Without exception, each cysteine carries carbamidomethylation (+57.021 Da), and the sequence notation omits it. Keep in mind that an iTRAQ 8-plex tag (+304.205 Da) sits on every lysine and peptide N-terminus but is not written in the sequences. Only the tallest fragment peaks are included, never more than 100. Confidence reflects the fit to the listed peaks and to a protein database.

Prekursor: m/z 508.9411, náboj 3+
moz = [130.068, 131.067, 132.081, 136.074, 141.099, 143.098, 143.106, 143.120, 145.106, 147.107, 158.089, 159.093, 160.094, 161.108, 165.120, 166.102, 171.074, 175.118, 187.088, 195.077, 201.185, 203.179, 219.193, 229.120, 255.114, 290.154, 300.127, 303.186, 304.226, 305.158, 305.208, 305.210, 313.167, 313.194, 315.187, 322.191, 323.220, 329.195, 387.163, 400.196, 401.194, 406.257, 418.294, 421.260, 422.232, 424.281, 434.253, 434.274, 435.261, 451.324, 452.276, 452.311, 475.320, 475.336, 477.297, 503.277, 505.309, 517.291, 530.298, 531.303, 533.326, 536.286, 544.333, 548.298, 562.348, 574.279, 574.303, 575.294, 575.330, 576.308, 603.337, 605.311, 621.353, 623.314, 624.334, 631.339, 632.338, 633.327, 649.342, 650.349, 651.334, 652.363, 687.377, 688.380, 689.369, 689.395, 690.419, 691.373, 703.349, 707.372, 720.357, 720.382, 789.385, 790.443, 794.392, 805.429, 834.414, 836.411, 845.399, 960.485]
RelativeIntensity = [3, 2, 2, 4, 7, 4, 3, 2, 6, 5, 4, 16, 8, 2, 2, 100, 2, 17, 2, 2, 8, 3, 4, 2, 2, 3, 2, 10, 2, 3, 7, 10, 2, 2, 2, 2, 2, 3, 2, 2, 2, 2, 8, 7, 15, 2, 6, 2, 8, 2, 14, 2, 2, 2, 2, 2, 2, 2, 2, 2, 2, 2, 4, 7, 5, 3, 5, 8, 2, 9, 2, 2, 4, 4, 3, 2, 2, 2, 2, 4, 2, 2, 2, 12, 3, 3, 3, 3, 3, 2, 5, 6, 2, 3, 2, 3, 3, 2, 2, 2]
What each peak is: 158.089 is y1-NH3, 175.118 is y1, 305.158 is y2-NH3, 305.210 is tag ion, 322.191 is y2, 418.294 is b1, 421.260 is y3, 475.320 is b2, 536.286 is y4, 544.333 is b3-H2O, 562.348 is b3, 605.311 is y5-H2O, 623.314 is y5, 703.349 is y6-NH3, 720.357 is y6, 805.429 is b5, 834.414 is y7
Call: IGSENPSDVFR, fairly high, 90%
PTMs: only the fixed ones
Chemical formula: C59[13C]7H105N18[15N]O22
Monoisotopic mass: 1523.7887 Da
Precursor error: +8.4 ppm
Share of listed intensity explained: 17%
Cleavages seen: 10 of 10
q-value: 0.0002
Precursor neutral mass: 1523.801 Da
Order taken from the database: none

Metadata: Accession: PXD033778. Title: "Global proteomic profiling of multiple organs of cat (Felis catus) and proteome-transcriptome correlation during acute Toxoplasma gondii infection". The sample under study is from Felis catus. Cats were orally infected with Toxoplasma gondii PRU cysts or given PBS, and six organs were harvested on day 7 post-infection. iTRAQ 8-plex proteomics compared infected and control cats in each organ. Tissue lysed in urea/thiourea, trypsin digestion, 8-plex iTRAQ labelling, SCX into 20 fractions, nanoLC on C18, TripleTOF 5600 data-dependent acquisition. Sample conditions: time: 7 days post-infection. The peptides come from proteins digested with trypsin. Instrument for these spectra: TripleTOF 5600.